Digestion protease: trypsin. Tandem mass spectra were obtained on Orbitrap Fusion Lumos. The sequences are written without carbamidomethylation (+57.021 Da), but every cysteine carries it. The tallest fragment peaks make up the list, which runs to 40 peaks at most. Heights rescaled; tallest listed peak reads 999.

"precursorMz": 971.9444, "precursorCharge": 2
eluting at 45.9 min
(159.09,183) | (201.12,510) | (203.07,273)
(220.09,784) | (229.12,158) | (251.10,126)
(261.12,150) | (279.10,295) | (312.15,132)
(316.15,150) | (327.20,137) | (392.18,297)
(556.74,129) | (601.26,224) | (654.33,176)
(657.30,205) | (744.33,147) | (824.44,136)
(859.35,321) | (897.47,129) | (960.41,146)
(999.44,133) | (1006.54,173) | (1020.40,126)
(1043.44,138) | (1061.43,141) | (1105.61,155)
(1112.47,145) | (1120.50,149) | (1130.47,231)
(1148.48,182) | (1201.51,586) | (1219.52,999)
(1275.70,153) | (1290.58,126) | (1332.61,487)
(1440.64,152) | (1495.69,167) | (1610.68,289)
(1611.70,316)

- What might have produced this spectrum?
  {"GLYGEHSDTTSAIYDISN": 0.90}

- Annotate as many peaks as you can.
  {"int IS": 201.12, "y2-NH3+": 203.07, "y2+": 220.09, "int DI": 229.12, "int YD-CO": 251.10, "int YD": 279.10, "y3-NH3+": 316.15, "int IYD": 392.18, "b12-H2O++": 601.26, "b6+": 657.30, "b7+": 744.33, "b8+": 859.35, "b9+": 960.41, "b10-H2O+": 1043.44, "a11+": 1120.50, "b11-H2O+": 1130.47, "b11+": 1148.48, "b12-H2O+": 1201.51, "b12+": 1219.52, "b13+": 1332.61, "b15+": 1610.68, "b15+ isotope": 1611.70}

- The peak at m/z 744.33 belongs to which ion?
  That's b7+ at m/z 744.33, in other words the first 7 residues (GLYGEHS), charge 1+.

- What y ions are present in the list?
  y2.